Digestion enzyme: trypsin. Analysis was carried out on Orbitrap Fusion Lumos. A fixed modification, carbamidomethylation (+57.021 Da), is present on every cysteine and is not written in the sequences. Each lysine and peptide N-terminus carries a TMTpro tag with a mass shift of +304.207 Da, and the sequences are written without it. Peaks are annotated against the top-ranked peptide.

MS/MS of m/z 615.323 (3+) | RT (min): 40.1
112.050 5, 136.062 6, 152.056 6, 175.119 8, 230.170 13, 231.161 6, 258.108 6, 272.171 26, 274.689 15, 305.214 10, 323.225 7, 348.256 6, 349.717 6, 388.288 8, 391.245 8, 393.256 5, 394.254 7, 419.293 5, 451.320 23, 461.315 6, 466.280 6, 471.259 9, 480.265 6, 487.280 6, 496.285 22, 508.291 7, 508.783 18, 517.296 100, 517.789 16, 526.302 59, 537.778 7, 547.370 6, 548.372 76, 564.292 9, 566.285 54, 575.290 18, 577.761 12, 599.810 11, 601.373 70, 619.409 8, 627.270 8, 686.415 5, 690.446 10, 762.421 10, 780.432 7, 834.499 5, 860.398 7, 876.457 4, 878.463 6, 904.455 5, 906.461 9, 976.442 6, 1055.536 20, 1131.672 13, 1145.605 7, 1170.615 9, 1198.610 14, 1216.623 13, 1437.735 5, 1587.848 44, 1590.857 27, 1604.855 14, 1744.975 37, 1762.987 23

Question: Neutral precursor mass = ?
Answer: 1842.947 Da, which is the difference m/z − 1.00728 multiplied by 3.

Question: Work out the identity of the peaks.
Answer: y2 (548.372) | b3-98 (601.373) | y1 (451.320) | y2(2+) (274.689) | b9-98 (1198.610) | b7(2+) (577.761) | b9-98(2+) (599.810) | y4 (690.446) | cleaved tag (305.214) | b6-98(2+) (471.259) | b8-98(2+) (564.292) | y3 (619.409) | y8 (1145.605) | b1 (461.315) | DAA internal (258.108) | b4-98(2+) (349.717) | b1(2+) (231.161)

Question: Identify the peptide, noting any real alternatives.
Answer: RAS(+79.97)PQDDAAPK - high